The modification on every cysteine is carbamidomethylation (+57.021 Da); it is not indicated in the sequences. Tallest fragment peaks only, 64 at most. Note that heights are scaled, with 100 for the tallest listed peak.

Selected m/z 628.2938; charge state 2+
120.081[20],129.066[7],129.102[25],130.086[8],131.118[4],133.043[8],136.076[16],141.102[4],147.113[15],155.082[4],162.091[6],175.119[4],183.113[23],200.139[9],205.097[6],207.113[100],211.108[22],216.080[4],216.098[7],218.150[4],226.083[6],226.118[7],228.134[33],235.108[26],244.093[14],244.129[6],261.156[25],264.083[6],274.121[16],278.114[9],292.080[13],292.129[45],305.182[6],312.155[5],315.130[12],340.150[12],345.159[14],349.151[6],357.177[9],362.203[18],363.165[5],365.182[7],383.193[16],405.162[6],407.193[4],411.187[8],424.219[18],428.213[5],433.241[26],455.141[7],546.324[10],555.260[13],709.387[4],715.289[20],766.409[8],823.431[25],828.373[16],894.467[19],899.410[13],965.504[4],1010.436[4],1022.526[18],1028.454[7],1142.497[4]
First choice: LNEALCMYNK
Confidence in the match: very strong, 99%
Monoisotopic mass: 1254.5737 Da
Residues the ladder does not order: none
Explained peaks: 129.102 (y1-H2O), 130.086 (y1-NH3), 133.043 (imm C(cam)), 136.076 (imm Y), 147.113 (y1), 200.139 (a2), 211.108 (b2-NH3), 228.134 (b2), 244.129 (y2-NH3), 261.156 (y2), 315.130 (NEA internal), 340.150 (b3-NH3), 345.159 (ALC internal), 357.177 (b3), 405.162 (LCM internal), 407.193 (y3-NH3), 411.187 (b4-NH3), 424.219 (y3), 428.213 (b4), 455.141 (CMY internal), 555.260 (y4), 715.289 (y5), 828.373 (y6), 899.410 (y7), 1010.436 (y8-H2O), 1028.454 (y8), 1142.497 (y9)

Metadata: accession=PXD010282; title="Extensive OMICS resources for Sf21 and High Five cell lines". Species in the dataset: Spodoptera frugiperda and Trichoplusia ni. Sample details: strain: Sf21; material: cells; extract: tryptic peptides, high pH reversed-phase prefractionated; method: MaxQuant Andromeda peak list, HCD FTMS. Proteins were subjected to digestion with trypsin. Fragments with a clear isotope pattern were recalculated as singly charged ions.